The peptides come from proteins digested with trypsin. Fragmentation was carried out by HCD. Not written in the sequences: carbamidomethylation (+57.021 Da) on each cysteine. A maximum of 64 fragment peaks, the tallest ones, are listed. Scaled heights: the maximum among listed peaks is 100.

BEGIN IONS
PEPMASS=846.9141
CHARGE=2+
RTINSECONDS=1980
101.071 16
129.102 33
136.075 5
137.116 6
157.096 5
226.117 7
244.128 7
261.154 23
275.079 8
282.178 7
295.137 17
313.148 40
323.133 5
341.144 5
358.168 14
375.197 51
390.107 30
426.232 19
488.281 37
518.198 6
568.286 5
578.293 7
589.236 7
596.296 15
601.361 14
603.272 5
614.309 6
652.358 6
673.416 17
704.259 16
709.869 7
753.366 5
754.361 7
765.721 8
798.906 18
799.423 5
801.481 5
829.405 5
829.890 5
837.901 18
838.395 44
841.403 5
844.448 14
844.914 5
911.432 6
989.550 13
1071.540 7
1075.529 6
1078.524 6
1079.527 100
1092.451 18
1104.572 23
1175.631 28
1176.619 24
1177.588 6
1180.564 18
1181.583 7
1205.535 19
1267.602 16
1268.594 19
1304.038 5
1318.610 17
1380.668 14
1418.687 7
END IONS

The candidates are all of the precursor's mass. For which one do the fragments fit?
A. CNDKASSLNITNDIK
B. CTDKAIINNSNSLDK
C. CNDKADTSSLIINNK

Choice C, CNDKADTSSLIINNK.

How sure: 0.99
Fragment matches:
* 375.197 = y3
* 838.395 = p-NH3++
* 488.281 = y4
* 129.102 = y1-H2O
* 390.107 = b3
* 1175.631 = y11
* 261.154 = y2
* 1104.572 = y10
* 1205.535 = b11
* 1092.451 = b10
* 837.901 = p-H2O++
* 1318.610 = b12
* 704.259 = b6
* 358.168 = y3-NH3
* 601.361 = y5
* 989.550 = y9
* 275.079 = b2
* 709.869 = y13++
* 589.236 = b5
* 244.128 = y2-NH3
* 652.358 = y12++
* 518.198 = b4
* 801.481 = y7
* 603.272 = b11++